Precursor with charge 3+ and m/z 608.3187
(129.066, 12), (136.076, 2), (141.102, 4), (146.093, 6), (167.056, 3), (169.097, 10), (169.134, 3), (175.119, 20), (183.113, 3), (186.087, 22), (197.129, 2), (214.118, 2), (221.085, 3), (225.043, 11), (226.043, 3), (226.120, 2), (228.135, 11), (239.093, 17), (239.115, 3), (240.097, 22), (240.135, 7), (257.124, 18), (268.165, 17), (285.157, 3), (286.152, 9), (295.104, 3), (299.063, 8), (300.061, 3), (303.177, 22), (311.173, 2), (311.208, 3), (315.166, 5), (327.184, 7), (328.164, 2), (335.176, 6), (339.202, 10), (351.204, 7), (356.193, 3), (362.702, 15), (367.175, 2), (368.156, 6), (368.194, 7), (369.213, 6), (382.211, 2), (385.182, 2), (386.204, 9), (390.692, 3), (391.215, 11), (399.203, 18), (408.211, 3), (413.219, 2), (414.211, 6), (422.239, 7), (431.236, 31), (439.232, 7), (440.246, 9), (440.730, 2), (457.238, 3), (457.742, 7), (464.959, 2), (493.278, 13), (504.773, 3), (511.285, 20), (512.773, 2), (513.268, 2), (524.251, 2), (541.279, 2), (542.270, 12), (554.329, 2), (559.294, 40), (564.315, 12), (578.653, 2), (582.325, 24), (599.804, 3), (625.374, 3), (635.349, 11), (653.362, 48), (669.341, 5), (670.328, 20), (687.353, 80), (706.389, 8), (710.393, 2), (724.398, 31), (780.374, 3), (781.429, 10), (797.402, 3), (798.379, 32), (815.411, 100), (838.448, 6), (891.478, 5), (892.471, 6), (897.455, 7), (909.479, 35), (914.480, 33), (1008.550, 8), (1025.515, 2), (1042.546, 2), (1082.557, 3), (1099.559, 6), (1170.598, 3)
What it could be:
1. APVATAAAAGQVQQQQQR, probability 98%
Chemical formula: C75H127N27O26; Theoretical neutral mass: 1821.9446 Da; Mass error: -5.6 ppm; Bond coverage: 16 of 17; Species: Homo sapiens; Measured neutral mass: 1821.934 Da
Assigned peaks:
internal-AG: 129.066
a2: 141.102
b2: 169.097
internal-PV-CO: 169.134
y1: 175.119
internal-GQ: 186.087
internal-PV: 197.129
internal-AAA: 214.118
internal-QV: 228.135
internal-QQ: 257.124
b3: 268.165
internal-GQV: 285.157
y2-NH3: 286.152
y2: 303.177
a4: 311.208
internal-ATAA: 315.166
internal-AAGQ: 328.164
b4: 339.202
internal-QVQ: 356.193
internal-PVAT: 369.213
internal-QQQ: 385.182
y6^2+: 408.211
y3-NH3: 414.211
b5-H2O: 422.239
y3: 431.236
b5: 440.246
y7^2+: 457.742
b6-H2O: 493.278
b6: 511.285
y4-NH3: 542.270
a7: 554.329
y4: 559.294
b7-H2O: 564.315
b7: 582.325
b8-H2O: 635.349
b8: 653.362
y5-NH3: 670.328
y5: 687.353
b9-H2O: 706.389
b9: 724.398
y6-NH3: 798.379
y6: 815.411
y7-NH3: 897.455
b11: 909.479
y7: 914.480
b12: 1008.550
y8-NH3: 1025.515
y8: 1042.546
y9: 1099.559
y10: 1170.598

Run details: Species: Homo sapiens. Fragmented using HCD.